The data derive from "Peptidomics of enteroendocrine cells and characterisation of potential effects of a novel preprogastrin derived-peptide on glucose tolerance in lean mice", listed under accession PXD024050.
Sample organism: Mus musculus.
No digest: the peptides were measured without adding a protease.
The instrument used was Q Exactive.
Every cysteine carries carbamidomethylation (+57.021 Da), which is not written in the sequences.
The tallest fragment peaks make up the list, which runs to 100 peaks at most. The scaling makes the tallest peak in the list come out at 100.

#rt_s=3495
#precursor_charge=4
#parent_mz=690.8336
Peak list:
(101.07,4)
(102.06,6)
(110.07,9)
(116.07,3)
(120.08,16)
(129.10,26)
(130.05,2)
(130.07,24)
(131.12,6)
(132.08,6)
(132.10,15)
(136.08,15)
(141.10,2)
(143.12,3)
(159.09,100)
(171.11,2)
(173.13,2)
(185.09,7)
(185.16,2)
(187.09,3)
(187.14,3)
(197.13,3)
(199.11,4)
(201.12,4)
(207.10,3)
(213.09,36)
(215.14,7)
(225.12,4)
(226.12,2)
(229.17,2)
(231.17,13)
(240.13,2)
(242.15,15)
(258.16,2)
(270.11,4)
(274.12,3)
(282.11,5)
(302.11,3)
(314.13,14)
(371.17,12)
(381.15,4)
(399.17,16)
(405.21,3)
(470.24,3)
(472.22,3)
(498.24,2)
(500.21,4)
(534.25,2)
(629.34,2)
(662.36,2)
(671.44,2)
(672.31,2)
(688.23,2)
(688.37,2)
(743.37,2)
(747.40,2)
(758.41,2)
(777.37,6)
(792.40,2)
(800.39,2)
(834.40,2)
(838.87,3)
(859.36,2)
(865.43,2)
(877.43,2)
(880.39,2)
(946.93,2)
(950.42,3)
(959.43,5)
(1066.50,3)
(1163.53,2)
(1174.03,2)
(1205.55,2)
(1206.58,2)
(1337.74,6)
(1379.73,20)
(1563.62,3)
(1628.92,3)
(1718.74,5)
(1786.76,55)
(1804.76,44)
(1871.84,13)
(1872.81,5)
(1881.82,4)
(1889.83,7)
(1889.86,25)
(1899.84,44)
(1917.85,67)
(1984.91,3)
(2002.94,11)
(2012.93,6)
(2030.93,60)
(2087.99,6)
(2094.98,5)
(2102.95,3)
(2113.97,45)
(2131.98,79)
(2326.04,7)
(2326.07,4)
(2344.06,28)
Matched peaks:
y1 +L: 132.10
y2 +V: 231.17
y5 +PDW: 629.34
b2 +LQ: 242.15
b3 +Y: 405.21
b4 +E: 534.25
b5 +K: 662.36
b6 +D: 777.37
b7 +G: 834.40
b10 +SFH: 1205.55
b15++: 859.36
b16 +S: 1804.76
b17 +L: 1917.85
b17++: 959.43
b18 +I: 2030.93
b19 +T: 2131.98
b19++: 1066.50
b21 +PD: 2344.06
b2-NH3: 225.12
b16-H2O: 1786.76
b17-H2O: 1899.84
b17-H2O++: 950.42
b18-H2O: 2012.93
b19-H2O: 2113.97
b21-H2O: 2326.04
b21-H2O++: 1163.53
a17: 1889.86
a18: 2002.94
internal-TP-CO: 171.11
internal-SL-CO: 173.13
internal-PD-CO: 185.09
internal-IT-CO: 187.14
internal-IT-H2O: 197.13
internal-TP: 199.11
internal-SL: 201.12
internal-PD: 213.09
internal-IT: 215.14
internal-DW-CO: 274.12
internal-DW: 302.11
internal-TPD: 314.13
internal-PDW: 399.17
internal-PDWV: 498.24
internal-TPDW: 500.21
Imm-Q: 101.07
Imm-E: 102.06
Imm-H: 110.07
Imm-F: 120.08
Imm-Y: 136.08
Imm-W: 159.09
Match: LQYEKDGSFHHTCGGSLITPDWVL (high)
PTMs: only the fixed ones
Theoretical neutral mass: 2759.3014 Da
Matched intensity: 78%
Protein: Chymotrypsin-like elastase family member 3B (Cela3b, Q9CQ52)
Species: Mus musculus
Precursor neutral mass: 2759.305 Da
Residues whose order the peaks leave open: L1-Q2, S8-H10, H11-G15, P20-D21